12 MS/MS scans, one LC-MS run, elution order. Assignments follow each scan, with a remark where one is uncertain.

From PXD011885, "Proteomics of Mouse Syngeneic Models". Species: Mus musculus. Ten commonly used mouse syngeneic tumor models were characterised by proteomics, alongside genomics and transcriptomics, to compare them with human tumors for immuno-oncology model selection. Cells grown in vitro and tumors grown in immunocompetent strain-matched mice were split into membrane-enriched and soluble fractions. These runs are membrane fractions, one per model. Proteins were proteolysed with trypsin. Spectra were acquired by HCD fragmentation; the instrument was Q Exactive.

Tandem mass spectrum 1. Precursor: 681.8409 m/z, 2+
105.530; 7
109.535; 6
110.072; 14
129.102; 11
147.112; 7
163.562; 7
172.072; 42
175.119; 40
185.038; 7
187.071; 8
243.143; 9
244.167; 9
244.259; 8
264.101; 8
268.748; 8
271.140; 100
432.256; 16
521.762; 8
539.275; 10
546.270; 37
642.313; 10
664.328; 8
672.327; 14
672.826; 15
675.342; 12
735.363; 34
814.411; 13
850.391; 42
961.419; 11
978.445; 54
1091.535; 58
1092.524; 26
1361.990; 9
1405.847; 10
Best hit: NGVLQDSTDKER isolated at M+1
Certainty: 99%
Peak identities: y1 +R (175.119), y3 +KE (432.256), y6 +STD (735.363), y7 +D (850.391), y8 +Q (978.445), y9 +L (1091.535), y9²⁺ (546.270), b2 +NG (172.072), b3 +V (271.140), y8-NH3 (961.419), a3 (243.143), precursor-H2O²⁺ (672.327), precursor-NH3²⁺ (672.826)

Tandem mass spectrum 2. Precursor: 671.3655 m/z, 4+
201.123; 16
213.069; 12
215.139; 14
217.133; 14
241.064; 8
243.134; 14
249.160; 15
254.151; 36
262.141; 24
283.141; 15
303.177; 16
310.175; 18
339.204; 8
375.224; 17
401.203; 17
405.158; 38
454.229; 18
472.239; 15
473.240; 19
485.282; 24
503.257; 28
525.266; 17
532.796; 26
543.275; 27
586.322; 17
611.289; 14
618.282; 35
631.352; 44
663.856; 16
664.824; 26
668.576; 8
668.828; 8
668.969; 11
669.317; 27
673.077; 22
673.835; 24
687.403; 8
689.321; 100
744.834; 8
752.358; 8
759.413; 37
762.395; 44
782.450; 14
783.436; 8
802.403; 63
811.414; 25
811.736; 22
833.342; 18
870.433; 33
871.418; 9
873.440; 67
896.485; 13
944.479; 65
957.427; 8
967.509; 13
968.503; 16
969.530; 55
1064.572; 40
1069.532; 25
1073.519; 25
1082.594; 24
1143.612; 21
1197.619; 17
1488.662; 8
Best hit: LQAEIEALKGQRASLEAAIADAEQR isolated at M+1
Certainty: 75%
Close rivals: LQ[Deamidated]AEIEALKGQRASLEAAIADAEQR (prob. 15%)
Peak identities (best match): y2 +QR (303.177), y4 +AE (503.257), y5 +D (618.282), y6 +A (689.321), y7 +I (802.403), y8 +A (873.440), y9 +A (944.479), y10 +E (1073.519), b17-NH3²⁺ (896.485), int. ASLE (401.203)

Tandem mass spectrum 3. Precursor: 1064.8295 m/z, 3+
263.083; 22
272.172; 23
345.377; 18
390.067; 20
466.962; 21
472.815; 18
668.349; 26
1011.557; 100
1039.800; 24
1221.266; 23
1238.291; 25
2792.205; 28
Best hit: TSPQEDSGAC[Carbamidomethyl]SVSQSDSTQDIPSSNILQPR isolated at M+1
Certainty: 55%
Peak identities: y2 +PR (272.172), y9 (1011.557), b27 (2792.205)

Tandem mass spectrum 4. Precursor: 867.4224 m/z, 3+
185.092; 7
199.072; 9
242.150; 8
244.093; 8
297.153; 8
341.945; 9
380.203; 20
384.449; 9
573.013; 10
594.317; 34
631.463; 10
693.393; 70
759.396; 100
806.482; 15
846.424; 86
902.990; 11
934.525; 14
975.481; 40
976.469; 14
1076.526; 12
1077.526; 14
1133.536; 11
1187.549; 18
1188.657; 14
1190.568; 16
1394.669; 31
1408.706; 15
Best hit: SPPQALVLQSEEEGGTESPGTESLR isolated at M+2
Certainty: 80%
Close rivals: SPPQALVLQ[Deamidated]SEEEGGTESPGTESLR isolated at M+1 (prob. 10%)
Peak identities (best match): y7 (759.396), y7²⁺ (380.203), y8 +S (846.424), y9 +E (975.481), y10 +T (1076.526), y11 +G (1133.536), y12 +G (1190.568), b2 +SP (185.092), b6 (594.317), b7 +V (693.393), b8 +L (806.482), b9 +Q (934.525), b13 (1408.706), int. LQ (242.150), int. EGG (244.093), y10 iso1 (1077.526)

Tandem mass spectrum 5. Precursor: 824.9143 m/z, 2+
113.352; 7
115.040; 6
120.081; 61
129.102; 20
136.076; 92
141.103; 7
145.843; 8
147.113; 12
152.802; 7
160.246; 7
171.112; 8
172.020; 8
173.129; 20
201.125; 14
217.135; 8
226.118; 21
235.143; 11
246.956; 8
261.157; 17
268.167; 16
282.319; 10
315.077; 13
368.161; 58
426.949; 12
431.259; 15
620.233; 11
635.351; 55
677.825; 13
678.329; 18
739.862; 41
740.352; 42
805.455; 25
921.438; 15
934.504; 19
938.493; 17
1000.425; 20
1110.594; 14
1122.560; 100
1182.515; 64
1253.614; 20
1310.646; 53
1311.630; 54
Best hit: LGPAGMGMEGIGFGINK
Certainty: 99%
Peak identities: y1 +K (147.113), y2 +N (261.157), y4 +GI (431.259), y6 +GF (635.351), y8 +GI (805.455), y9 +E (934.504), y11 +GM (1122.560), y12 +M (1253.614), y13 +G (1310.646), y15²⁺ +PA (739.862), b2 +LG (171.112), b3 +P (268.167), y1-H2O (129.102), int. GPA (226.118), immonium F (120.081)

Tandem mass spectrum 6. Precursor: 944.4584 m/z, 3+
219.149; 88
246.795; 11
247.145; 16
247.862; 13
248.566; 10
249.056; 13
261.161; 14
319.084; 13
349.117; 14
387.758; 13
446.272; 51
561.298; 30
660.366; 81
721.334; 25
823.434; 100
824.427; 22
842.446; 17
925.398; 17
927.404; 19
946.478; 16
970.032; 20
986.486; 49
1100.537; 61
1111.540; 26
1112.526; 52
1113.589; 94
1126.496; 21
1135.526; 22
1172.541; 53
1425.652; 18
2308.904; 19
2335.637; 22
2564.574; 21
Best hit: SM[Oxidation]KFVDGLMIHSGDPVNYYVDTAVR isolated at M+1
Certainty: 75%
Close rivals: SMKFVDGLM[Oxidation]IHSGDPVNYYVDTAVR isolated at M+1 (prob. 15%)
Peak identities (best match): y4 (446.272), y5 +D (561.298), y6 +V (660.366), y7 +Y (823.434), y8 +Y (986.486), y9 +N (1100.537), y20²⁺ (1111.540), b20²⁺ (1135.526)

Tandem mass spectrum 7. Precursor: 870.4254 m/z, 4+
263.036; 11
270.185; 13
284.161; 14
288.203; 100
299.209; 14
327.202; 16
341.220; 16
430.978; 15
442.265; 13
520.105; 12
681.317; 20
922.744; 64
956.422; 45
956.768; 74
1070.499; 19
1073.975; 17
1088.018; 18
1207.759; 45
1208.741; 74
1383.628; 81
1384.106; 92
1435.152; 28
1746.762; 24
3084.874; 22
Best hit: AVVGGLLTPEDDHSLLISHFC[Carbamidomethyl]EYLEYDDIR isolated at M+2
Certainty: 60%
Peak identities: y2 +IR (288.203), y5 +YDD (681.317), y13 (1746.762), y22²⁺ (1383.628), y22³⁺ (922.744), y23³⁺ +T (956.422), b3 +AVV (270.185), b4 +G (327.202), a4 (299.209), int. GGLL (341.220)

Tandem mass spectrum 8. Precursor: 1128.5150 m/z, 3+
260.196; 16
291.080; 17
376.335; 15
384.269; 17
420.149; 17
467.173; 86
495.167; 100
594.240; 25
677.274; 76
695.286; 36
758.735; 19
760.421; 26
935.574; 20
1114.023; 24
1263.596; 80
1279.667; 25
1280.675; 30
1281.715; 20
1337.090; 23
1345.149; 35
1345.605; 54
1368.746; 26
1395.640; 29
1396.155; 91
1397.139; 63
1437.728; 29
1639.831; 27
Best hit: C[Pyro-carbamidomethyl]FGFVTYSNVEEADAAMAASPHAVDGNTVELK
Certainty: 40%
Peak identities: y2 +LK (260.196), y7 (760.421), y12 (1279.667), y14 +AS (1437.728), y16 +MA (1639.831), y25²⁺ (1263.596), y27²⁺ +TY (1395.640), b2 +C[Pyro-carbamidomethyl]F (291.080), b4 +GF (495.167), b5 +V (594.240), b6 +T (695.286), b6-H2O (677.274), a4 (467.173), y12 iso1 (1280.675)

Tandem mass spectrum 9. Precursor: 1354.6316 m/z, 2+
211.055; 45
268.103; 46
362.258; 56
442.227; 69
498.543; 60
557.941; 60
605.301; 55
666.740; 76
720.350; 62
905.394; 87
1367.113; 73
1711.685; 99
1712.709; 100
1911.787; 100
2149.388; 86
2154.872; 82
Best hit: QAELILQ[Deamidated]SIDSDGTMTVDWNEWR
Certainty: 45%
Close rivals: QAELILQSIDSDGTMTVDWNEWR isolated at M+1 (prob. 10%)
Peak identities (best match): y6 (905.394), y14 (1711.685), y16 +SI (1911.787), b4 (442.227)

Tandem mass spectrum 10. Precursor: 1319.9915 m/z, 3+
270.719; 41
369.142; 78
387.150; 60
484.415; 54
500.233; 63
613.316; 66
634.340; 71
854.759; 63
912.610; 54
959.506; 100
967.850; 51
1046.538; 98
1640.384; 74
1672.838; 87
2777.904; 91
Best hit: EEQLIPQMGVTSSGLNQVLSQQAN[Deamidated]QDISPLDSMIQR isolated at M+2
Certainty: 15%
Close rivals: EEQLIPQMGVTSSGLNQVLSQQANQDISPLDSMIQR isolated at M+3 (prob. 10%); EEQLIPQMGVTSSGLN[Deamidated]QVLSQQANQDISPLDSMIQR isolated at M+2 (prob. 10%)
Peak identities (best match): y5 (634.340), y8 +PLD (959.506), y9 +S (1046.538), b3 +EEQ (387.150), b4 +L (500.233), b5 +I (613.316), b3-H2O (369.142)

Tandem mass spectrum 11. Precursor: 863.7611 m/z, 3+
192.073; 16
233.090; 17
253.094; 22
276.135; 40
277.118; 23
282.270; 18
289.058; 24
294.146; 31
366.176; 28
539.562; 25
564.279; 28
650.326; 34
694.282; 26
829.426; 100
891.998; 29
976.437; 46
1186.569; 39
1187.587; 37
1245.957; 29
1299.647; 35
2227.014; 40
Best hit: DHLPTPGEEPLILMC[Carbamidomethyl]GPPPMIQF
Certainty: 90%
Peak identities: y2 +QF (294.146), y7 (829.426), b2 +DH (253.094), b3 +L (366.176), b5 +PT (564.279), b9 (976.437), b11 +PL (1186.569), b12 +I (1299.647), b12²⁺ (650.326), y2-H2O (276.135), y2-NH3 (277.118)

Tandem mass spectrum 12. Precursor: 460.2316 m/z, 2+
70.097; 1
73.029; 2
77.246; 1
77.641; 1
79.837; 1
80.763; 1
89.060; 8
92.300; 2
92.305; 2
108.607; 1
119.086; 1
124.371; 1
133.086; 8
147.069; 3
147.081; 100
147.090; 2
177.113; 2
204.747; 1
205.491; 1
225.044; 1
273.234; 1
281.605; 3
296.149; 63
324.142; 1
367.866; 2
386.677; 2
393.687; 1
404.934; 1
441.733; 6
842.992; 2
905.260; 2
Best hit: none found